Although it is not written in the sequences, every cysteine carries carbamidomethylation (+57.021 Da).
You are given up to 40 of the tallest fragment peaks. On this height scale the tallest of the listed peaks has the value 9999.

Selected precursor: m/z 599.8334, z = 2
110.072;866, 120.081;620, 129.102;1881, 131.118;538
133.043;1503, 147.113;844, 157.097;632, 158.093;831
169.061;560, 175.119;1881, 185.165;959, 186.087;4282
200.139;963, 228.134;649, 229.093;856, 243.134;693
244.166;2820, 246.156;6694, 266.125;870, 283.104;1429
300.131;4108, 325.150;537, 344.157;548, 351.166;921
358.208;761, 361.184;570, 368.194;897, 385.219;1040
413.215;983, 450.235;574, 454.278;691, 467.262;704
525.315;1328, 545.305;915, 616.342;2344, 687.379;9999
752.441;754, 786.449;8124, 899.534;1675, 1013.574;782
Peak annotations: 175.119 -> y1+ | 246.156 -> y2+ | 361.184 -> y3+ | 545.305 -> y5+ | 616.342 -> y6+ | 687.379 -> y7+ | 786.449 -> y8+ | 899.534 -> y9+ | 1013.574 -> y10+ | 186.087 -> b2+ | 300.131 -> b3+ | 413.215 -> b4+ | 344.157 -> y3-NH3+ | 169.061 -> b2-NH3+ | 283.104 -> b3-NH3+ | 158.093 -> a2+ | 385.219 -> a4+ | 200.139 -> int(NL-CO) | 228.134 -> int(NL) | 229.093 -> int(NN)
Ranked matches:
#1 ANNLVAAAIDAR (0.99)
Mods: none | Calculated mass: 1197.6466 Da | Error: +4.7 ppm | Explained intensity: 72% | Backbone bonds with an ion: 9 of 11 | Protein's organism: Homo sapiens | Measured neutral mass: 1197.652 Da | Order taken from the database: A1-N2, A8-I9

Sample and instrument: The material is from Homo sapiens. The sample: clinical group: histologically normal; time: adult; material: kidney; extract: basic reversed-phase peptide fractionation; method: basic reversed-phase fractionation, LTQ Orbitrap Velos; fraction: 10. The experiment used HCD for fragmentation.